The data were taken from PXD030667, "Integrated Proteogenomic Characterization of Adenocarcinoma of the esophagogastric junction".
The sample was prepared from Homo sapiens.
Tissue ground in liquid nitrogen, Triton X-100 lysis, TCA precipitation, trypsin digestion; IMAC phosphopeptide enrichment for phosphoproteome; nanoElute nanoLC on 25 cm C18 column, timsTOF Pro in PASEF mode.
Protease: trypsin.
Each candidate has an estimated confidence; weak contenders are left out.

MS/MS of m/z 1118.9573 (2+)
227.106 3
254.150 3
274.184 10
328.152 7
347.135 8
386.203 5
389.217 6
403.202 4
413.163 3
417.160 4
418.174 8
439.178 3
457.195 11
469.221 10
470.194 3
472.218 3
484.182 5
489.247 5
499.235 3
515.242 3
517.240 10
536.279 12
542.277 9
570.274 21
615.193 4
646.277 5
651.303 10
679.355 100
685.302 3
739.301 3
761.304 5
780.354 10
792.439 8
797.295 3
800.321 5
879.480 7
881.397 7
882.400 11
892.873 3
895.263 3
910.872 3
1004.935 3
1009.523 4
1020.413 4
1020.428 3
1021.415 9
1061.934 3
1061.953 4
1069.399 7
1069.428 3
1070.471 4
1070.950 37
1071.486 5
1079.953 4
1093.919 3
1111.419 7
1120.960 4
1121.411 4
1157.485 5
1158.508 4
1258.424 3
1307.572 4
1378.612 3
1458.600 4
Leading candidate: MNTAVEDAS(+79.97)DDESIPIMYR - moderate / MNTAVEDASDDES(+79.97)IPIMYR - very weak
These differ only in where the modification sits.
Protein: ZZ-type zinc finger-containing protein 3 (ZZZ3, Q8IYH5)
Species: Homo sapiens
Identified fragments under the best match: 347.135 b3; 386.203 int(NTAV); 418.174 b4; 469.221 y3; 489.247 a5; 499.235 b5-18; 517.240 b5; 646.277 b6; 679.355 y5; 761.304 b7; 792.439 y6; 879.480 y7; 1307.572 y11-98; 1378.612 y12-98; 1458.600 y12-18